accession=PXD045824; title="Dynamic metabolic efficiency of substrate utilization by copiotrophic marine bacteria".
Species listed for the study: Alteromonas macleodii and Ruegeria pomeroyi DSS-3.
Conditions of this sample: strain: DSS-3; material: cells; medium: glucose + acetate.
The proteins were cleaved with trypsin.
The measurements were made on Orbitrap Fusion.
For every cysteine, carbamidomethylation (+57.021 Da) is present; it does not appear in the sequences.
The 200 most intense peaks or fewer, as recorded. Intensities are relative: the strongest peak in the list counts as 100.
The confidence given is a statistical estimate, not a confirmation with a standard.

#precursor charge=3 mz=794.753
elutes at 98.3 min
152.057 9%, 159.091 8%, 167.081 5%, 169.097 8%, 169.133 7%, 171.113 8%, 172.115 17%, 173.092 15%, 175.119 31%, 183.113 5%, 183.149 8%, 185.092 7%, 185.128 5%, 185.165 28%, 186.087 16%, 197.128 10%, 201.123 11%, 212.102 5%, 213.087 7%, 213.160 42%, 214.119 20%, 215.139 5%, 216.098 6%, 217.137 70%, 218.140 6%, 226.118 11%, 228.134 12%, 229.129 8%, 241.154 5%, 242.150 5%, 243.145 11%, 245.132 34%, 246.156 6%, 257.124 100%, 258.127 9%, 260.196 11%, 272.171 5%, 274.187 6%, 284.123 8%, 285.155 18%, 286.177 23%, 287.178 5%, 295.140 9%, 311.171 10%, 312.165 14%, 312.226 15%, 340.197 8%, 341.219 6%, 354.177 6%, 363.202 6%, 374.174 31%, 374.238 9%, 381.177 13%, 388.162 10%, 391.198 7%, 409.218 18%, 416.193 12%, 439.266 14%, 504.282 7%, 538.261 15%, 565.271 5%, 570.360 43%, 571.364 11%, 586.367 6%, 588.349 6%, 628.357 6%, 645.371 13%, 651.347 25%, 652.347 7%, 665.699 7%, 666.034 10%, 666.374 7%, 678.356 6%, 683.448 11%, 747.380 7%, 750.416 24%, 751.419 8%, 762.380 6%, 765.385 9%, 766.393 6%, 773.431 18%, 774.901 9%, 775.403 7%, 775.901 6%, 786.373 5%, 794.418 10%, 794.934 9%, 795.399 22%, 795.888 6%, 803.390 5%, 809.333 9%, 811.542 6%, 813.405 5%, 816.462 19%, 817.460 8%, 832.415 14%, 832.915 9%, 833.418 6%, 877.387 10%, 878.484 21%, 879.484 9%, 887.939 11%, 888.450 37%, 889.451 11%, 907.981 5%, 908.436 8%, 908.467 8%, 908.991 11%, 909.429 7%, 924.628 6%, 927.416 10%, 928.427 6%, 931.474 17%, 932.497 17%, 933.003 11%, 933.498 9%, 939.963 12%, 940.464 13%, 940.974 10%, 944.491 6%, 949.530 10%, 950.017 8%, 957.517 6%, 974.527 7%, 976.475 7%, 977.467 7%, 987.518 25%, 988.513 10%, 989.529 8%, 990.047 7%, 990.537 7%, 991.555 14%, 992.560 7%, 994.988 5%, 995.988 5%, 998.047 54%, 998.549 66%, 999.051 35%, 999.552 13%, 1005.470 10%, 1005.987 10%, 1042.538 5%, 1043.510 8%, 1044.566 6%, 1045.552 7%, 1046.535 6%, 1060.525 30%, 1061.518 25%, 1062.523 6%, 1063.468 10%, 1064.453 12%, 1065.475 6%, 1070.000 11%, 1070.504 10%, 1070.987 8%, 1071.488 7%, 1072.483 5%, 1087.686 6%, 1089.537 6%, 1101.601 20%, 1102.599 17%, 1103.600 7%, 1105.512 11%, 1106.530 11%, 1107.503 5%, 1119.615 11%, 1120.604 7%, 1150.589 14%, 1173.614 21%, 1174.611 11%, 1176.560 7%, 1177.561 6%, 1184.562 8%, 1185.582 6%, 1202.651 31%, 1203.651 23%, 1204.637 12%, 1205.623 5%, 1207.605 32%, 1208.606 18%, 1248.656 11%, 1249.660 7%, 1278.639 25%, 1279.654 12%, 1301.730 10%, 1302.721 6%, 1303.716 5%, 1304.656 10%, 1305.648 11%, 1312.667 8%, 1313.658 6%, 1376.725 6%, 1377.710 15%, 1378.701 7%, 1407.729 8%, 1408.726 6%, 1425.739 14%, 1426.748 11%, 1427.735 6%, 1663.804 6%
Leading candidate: AGQMPPADEQGNVYLKLPVNKL (probable, 90%)
Theoretical neutral mass: 2381.2413 Da | Explained intensity: 17% | Bond coverage: 9 of 21 | Protein: Metallo-beta-lactamase family protein (SPO1030, Q5LUM3) | Taxon: Ruegeria pomeroyi | Observed mass: 2381.237 Da
Annotation:
229.13 a3
257.12 b3
258.13 b3 13C
260.20 y2
374.24 y3
388.16 b4
570.36 y5
571.36 y5 13C
683.45 y6
811.54 y7
924.63 y8
989.53 y18-NH3 2+
998.05 y18 2+
998.55 y18 2+ 13C
999.05 y18 2+ 13C2
999.55 y18 2+ 13C3
1064.45 b11-H2O
1087.69 y9
Apparently also in the isolation window: HVEAQLSPDAGVIWDNDLEGSK (3+), giving b5 565.27, b6 678.36, b7 765.39, y8 877.39, b9 977.47, y9 1063.47